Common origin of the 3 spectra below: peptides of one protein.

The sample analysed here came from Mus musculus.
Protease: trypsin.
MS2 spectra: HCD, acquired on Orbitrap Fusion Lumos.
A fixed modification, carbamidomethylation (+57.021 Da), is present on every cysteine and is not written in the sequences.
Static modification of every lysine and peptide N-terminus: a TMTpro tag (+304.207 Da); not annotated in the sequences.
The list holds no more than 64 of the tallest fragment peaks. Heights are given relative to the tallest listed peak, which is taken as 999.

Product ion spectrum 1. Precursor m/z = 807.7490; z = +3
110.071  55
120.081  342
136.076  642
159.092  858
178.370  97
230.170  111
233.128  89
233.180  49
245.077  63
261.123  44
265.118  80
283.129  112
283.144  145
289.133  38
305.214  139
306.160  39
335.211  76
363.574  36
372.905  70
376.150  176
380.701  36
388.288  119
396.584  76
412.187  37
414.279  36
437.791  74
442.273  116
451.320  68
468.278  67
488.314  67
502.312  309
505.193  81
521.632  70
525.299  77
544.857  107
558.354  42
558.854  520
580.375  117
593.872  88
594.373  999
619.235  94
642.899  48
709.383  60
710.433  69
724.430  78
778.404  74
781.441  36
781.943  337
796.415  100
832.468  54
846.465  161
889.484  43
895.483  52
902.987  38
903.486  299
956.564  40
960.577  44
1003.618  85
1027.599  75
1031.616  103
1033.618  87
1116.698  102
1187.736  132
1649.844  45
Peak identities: 594.373 b5++, 159.092 immonium W, 136.076 immonium Y, 558.854 b4++, 120.081 immonium F, 781.943 b8++, 502.312 b3++, 903.486 b10++, 376.150 int. PYD, 846.465 b9++, 305.214 intact tag, 1187.736 b5+, 442.273 b1+, 283.129 y2+, 1116.698 b4+, 619.235 int. PYDEN, 233.128 int. PY-CO, 1003.618 b3+, 505.193 int. PYDE, 265.118 y2-H2O+, 724.430 b7++, 437.791 b2++, 245.077 int. DE, 110.071 immonium H, 642.899 b6++, 261.123 int. PY, 412.187 y3-H2O+, 414.279 a1+
Best hit: HKELAPYDENWFYT (99%)

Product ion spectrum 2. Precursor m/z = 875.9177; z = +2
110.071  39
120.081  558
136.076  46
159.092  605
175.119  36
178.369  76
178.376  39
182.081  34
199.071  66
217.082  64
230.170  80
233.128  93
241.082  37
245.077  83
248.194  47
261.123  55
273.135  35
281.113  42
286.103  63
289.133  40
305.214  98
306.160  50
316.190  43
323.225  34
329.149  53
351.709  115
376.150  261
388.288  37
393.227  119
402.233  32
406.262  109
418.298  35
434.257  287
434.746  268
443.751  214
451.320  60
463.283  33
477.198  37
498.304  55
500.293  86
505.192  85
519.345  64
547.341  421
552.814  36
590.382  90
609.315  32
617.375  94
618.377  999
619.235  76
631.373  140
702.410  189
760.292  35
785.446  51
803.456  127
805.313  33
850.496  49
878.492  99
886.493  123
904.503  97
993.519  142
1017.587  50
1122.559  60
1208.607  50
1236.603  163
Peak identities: 618.377 b3+, 159.092 immonium W, 120.081 immonium F, 547.341 b2+, 434.257 b1+, 376.150 int. PYD, 1236.603 b8+, 993.519 b6+, 406.262 a1+, 878.492 b5+, 305.214 intact tag, 233.128 int. PY-CO, 590.382 a3+, 505.192 int. PYDE, 245.077 int. DE, 619.235 int. PYDEN, 217.082 int. DE-CO, 519.345 a2+, 1122.559 b7+, 261.123 int. PY, 329.149 y2+, 1208.607 a8+, 850.496 a5+, 136.076 immonium Y, 182.081 y1+, 805.313 int. PYDENW
Best hit: ELAPYDENWFY (99%)

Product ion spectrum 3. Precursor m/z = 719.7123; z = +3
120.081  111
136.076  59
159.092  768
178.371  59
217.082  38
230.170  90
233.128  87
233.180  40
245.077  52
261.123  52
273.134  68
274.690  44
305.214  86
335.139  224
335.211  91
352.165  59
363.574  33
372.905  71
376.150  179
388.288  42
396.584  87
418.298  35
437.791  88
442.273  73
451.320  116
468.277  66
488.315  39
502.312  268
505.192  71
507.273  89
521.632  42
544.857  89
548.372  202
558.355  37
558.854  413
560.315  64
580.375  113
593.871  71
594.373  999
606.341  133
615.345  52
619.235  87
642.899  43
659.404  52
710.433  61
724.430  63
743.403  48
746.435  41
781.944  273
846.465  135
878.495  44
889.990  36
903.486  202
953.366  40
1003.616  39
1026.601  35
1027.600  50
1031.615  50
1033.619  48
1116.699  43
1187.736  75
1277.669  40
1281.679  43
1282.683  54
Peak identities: 594.373 b5++, 159.092 immonium W, 558.854 b4++, 781.944 b8++, 502.312 b3++, 903.486 b10++, 376.150 int. PYD, 846.465 b9++, 120.081 immonium F, 437.791 b2++, 619.235 int. PYDEN, 233.128 int. PY-CO, 305.214 intact tag, 1187.736 b5+, 442.273 b1+, 505.192 int. PYDE, 724.430 b7++, 136.076 immonium Y, 352.165 y2+, 261.123 int. PY, 245.077 int. DE, 1116.699 b4+, 642.899 b6++, 953.366 y7-NH3+, 1003.616 b3+, 217.082 int. DE-CO
Best hit: HKELAPYDENWF (99%)

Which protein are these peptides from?
Small ribosomal subunit protein eS19 (Rps19, Q9CZX8).

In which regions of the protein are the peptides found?
HKELAPYDENWF (42-53), HKELAPYDENWFYT (42-55), ELAPYDENWFY (44-54).

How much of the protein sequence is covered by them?
14/145 residues (10%).